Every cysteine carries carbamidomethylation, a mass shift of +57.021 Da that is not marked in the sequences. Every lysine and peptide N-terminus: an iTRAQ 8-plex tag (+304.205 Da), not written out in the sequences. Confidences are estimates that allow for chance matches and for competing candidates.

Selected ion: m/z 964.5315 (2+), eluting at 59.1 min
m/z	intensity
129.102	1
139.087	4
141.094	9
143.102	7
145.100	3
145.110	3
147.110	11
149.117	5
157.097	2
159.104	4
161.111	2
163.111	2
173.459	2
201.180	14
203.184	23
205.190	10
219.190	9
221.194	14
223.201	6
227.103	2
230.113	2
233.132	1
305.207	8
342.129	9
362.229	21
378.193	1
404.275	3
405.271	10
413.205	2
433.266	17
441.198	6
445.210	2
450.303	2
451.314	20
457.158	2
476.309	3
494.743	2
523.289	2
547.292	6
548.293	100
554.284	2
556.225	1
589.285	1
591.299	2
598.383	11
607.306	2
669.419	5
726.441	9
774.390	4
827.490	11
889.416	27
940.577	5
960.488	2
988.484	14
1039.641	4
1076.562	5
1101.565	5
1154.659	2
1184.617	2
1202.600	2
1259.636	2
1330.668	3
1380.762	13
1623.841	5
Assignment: GADPEDVITGAFK - 0.99
Modifications: only the fixed ones | Elemental formula: C72[13C]14H138N20[15N]2O27 | Precursor mass error: -1.4 ppm | Intensity explained: 63% | Cleavages seen: 11 of 12 | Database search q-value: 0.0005
Assignments:
129.102	1	unassigned
139.087	4	unassigned
141.094	9	unassigned
143.102	7	unassigned
145.100	3	unassigned
145.110	3	unassigned
147.110	11	unassigned
149.117	5	unassigned
157.097	2	unassigned
159.104	4	unassigned
161.111	2	unassigned
163.111	2	unassigned
173.459	2	unassigned
201.180	14	unassigned
203.184	23	unassigned
205.190	10	unassigned
219.190	9	unassigned
221.194	14	unassigned
223.201	6	unassigned
227.103	2	int(PE)
230.113	2	int(TGA)
233.132	1	unassigned
305.207	8	unassigned
342.129	9	int(DPE)
362.229	21	b1
378.193	1	unassigned
404.275	3	unassigned
405.271	10	a2
413.205	2	unassigned
433.266	17	b2
441.198	6	int(PEDV)
445.210	2	unassigned
450.303	2	unassigned
451.314	20	y1
457.158	2	unassigned
476.309	3	unassigned
494.743	2	unassigned
523.289	2	unassigned
547.292	6	unassigned
548.293	100	b3
554.284	2	unassigned
556.225	1	unassigned
589.285	1	unassigned
591.299	2	unassigned
598.383	11	y2
607.306	2	unassigned
669.419	5	y3
726.441	9	y4
774.390	4	b5
827.490	11	y5
889.416	27	b6
940.577	5	y6
960.488	2	a7
988.484	14	b7
1039.641	4	y7
1076.562	5	unassigned
1101.565	5	b8
1154.659	2	y8
1184.617	2	b9-H2O
1202.600	2	b9
1259.636	2	b10
1330.668	3	b11
1380.762	13	y10
1623.841	5	unassigned

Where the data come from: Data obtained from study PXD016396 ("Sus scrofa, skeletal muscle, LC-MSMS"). Taxon: Sus scrofa domesticus. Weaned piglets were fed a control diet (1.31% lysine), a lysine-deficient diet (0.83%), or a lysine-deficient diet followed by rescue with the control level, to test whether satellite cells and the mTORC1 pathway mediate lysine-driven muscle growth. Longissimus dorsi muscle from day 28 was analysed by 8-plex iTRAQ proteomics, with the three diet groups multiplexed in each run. Sample conditions: run type: fraction series; strain: Duroc x Landrace x Large White crossbred; material: longissimus dorsi skeletal muscle; multiplexed diets: control (1.31% lysine), lysine deficiency (0.83% lysine), lysine rescue, pooled reference; fraction: 10. The enzyme used for digestion was trypsin. Instrument used: Orbitrap Fusion. Fragmentation used: HCD.